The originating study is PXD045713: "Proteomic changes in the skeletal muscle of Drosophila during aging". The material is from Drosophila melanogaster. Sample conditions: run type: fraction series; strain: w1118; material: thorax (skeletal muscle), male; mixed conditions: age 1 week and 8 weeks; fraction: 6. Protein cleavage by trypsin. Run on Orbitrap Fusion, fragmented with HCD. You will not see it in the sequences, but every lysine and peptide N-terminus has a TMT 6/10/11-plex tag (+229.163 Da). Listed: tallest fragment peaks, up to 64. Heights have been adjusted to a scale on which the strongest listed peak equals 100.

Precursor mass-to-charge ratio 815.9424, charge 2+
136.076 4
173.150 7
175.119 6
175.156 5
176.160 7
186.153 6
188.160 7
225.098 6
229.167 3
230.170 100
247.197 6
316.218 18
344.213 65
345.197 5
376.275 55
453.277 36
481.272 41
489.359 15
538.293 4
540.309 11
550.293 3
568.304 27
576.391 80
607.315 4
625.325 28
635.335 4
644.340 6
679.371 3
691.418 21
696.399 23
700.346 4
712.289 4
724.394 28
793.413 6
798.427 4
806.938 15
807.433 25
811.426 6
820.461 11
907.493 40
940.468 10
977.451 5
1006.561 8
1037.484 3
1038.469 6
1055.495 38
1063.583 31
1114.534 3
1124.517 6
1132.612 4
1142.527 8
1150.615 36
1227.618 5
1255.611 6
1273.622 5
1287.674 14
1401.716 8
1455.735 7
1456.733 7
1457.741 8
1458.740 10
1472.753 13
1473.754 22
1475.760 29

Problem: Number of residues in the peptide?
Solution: A total of 11 residues.

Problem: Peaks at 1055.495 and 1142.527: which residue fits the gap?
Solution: The observed gap, 87.032, agrees with the residue mass of serine (S), 87.032.

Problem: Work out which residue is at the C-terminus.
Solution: Lysine (K).

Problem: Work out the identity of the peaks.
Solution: 376.275 (y1) | 489.359 (y2) | 576.391 (y3) | 691.418 (y4) | 820.461 (y5) | 907.493 (y6) | 1006.561 (y7) | 1063.583 (y8) | 1150.615 (y9) | 1287.674 (y10) | 644.340 (y10²⁺) | 344.213 (b1) | 481.272 (b2) | 568.304 (b3) | 625.325 (b4) | 724.394 (b5) | 811.426 (b6) | 940.468 (b7) | 1055.495 (b8) | 1142.527 (b9) | 1255.611 (b10) | 1132.612 (y9-H2O) | 635.335 (y10-H2O²⁺) | 550.293 (b3-H2O) | 607.315 (b4-H2O) | 793.413 (b6-H2O) | 1037.484 (b8-H2O) | 1038.469 (b8-NH3) | 1124.517 (b9-H2O) | 316.218 (a1) | 453.277 (a2) | 540.309 (a3) | 696.399 (a5) | 1114.534 (a9) | 1227.618 (a10) | 806.938 (p-H2O²⁺) | 807.433 (p-NH3²⁺) | 225.098 (HS internal) | 230.170 (tag ion)

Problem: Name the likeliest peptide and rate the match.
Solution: NHSGVSEDSLK, 0.99

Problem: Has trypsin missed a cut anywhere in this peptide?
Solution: None present.

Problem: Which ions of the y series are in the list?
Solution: y1, y2, y3, y4, y5, y6, y7, y8, y9 and y10.

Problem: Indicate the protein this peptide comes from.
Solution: Spectrin alpha chain (alpha-Spec, P13395), residues 2258 to 2268.